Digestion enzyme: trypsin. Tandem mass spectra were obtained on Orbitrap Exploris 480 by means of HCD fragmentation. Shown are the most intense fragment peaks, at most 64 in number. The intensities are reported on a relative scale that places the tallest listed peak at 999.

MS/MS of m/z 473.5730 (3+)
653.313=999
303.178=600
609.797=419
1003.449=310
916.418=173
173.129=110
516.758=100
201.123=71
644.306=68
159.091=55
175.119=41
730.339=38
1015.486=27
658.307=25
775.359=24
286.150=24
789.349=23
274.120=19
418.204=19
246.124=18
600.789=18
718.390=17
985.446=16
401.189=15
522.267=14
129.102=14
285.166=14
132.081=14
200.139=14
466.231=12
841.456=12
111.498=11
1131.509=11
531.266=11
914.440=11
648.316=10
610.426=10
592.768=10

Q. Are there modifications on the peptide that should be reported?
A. Nope.

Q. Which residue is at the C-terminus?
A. R, that is, arginine.

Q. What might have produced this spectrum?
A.
#1 ISWTREEVDQR (99%)

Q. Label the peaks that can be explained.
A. y(1) at 175.119; y(2) at 303.178; y(3) at 418.204; y(6) at 775.359; y(7)^2+ at 466.231; y(8)^2+ at 516.758; y(9)^2+ at 609.797; y(10)^2+ at 653.313; b(2) at 201.123; y(2)-H2O at 285.166; y(2)-NH3 at 286.150; y(7)-NH3 at 914.440; y(8)-NH3 at 1015.486; y(9)-H2O^2+ at 600.789; y(10)-H2O^2+ at 644.306; a(2) at 173.129; internal SW-CO at 246.124; internal SW at 274.120; internal SWTR at 531.266; W immonium at 159.091

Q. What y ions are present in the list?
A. y1, y2, y3, y6, y7, y8, y9 and y10.